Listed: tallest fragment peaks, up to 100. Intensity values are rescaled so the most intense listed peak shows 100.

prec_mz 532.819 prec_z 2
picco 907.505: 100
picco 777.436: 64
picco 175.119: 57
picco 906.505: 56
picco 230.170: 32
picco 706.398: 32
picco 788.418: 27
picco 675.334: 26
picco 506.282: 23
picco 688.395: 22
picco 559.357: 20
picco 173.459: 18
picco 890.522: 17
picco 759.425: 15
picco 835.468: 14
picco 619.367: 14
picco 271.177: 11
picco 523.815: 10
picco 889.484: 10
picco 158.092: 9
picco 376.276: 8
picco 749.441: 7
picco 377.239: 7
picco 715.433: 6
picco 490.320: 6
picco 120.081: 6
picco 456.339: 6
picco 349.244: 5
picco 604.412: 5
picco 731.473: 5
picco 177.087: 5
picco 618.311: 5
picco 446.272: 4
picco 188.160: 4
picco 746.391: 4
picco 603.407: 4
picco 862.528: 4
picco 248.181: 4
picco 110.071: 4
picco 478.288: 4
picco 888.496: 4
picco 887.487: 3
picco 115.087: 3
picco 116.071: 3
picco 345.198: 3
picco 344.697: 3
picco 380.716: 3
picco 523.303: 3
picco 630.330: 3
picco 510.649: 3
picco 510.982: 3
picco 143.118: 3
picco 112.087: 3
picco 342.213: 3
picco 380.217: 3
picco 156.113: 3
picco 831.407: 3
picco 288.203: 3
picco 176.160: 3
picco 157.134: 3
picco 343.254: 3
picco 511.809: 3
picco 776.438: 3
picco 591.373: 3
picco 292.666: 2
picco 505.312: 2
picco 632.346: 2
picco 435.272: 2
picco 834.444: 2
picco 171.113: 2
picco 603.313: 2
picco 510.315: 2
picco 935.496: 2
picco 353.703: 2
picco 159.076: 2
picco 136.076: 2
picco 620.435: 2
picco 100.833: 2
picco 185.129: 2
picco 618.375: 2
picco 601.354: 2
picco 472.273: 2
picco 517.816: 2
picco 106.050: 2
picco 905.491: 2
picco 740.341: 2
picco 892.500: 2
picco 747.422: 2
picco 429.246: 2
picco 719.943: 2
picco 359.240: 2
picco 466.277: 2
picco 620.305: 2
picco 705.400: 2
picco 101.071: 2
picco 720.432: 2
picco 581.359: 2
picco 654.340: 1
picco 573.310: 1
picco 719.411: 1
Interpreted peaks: [(112.09, "Imm-R-NH3"), (120.08, "Imm-F"), (157.13, "AI-CO internal"), (158.09, "y1-NH3"), (159.08, "SA internal"), (175.12, "y1"), (185.13, "AI internal"), (230.17, "intact tag"), (271.18, "y2-NH3"), (288.20, "y2"), (342.21, "y3-NH3"), (349.24, "a1"), (359.24, "y3"), (377.24, "b1"), (429.25, "y4-NH3"), (446.27, "y4"), (478.29, "a2"), (506.28, "b2"), (523.82, "p-H2O 2+"), (559.36, "y5"), (591.37, "a3"), (601.35, "b3-H2O"), (619.37, "b3"), (688.40, "y6"), (706.40, "b4"), (749.44, "a5"), (759.43, "b5-H2O"), (777.44, "b5"), (862.53, "a6"), (890.52, "b6")]
Candidate: [TMT6plex]-FEISAIR [99%]
Elemental formula: C46[13C]4H82N11[15N]O13
Intensity explained: 47%
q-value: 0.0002
Protein: Phosphopentomutase (PGM2, Q96G03)
Position in protein: 513-519
Organism: Homo sapiens
Measured neutral mass: 1063.623 Da
Order taken from the database: none

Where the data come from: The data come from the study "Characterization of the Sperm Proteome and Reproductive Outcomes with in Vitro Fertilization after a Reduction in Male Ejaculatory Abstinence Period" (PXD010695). Origin (species): Homo sapiens. Sample conditions: material: sperm from semen; clinical group: normal. For digestion, trypsin was used. Recorded with HCD fragmentation (instrument: Orbitrap Fusion).